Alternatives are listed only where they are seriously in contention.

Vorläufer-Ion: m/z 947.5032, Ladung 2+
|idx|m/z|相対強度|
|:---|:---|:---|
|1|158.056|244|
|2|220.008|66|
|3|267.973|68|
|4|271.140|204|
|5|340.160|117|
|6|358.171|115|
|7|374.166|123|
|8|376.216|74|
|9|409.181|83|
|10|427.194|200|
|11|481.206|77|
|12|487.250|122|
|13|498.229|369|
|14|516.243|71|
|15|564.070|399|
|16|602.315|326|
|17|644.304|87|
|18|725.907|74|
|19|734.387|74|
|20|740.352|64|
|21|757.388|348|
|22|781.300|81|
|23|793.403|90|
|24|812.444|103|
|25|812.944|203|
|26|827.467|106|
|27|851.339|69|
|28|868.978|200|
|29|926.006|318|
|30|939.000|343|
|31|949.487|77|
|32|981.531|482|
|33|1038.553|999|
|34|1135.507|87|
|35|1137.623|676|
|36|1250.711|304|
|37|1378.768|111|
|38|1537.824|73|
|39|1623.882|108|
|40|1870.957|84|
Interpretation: (+43.01)-NISSAQIVGPGPKPEASAK
Confidence: 0.99
Molecular formula: C81H136N24O28
Calculated monoisotopic mass: 1892.9956 Da
Mass error: -2.0 ppm
Matched intensity: 75%
Cleavages seen: 11 of 18
Taxon: Homo sapiens
Observed mass: 1892.992 Da
Marked peaks: b(1) at 158.056, b(2) at 271.140, b(3)-18 at 340.160, b(3) at 358.171, int SSAQ at 374.166, y(4) at 376.216, b(4)-18 at 427.194, y(5)-18 at 487.250, b(5)-18 at 498.229, b(5) at 516.243, y(6) at 602.315, b(6) at 644.304, b(7)-17 at 740.352, b(7) at 757.388, y(17)^2+ at 812.444, y(8) at 827.467, y(18)^2+ at 868.978, prec-17^2+ at 939.000, y(10) at 981.531, y(11) at 1038.553, y(12) at 1137.623, y(13) at 1250.711, y(14) at 1378.768, y(17) at 1623.882

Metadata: The origin of the sample is Homo sapiens. Sample details: strain: NB4; material: cells; medium: RPMI-1640; method: label-free nanoLC-MS/MS, Q Exactive, Top10 HCD. Proteolysis was carried out with trypsin. Spectra were acquired by HCD fragmentation.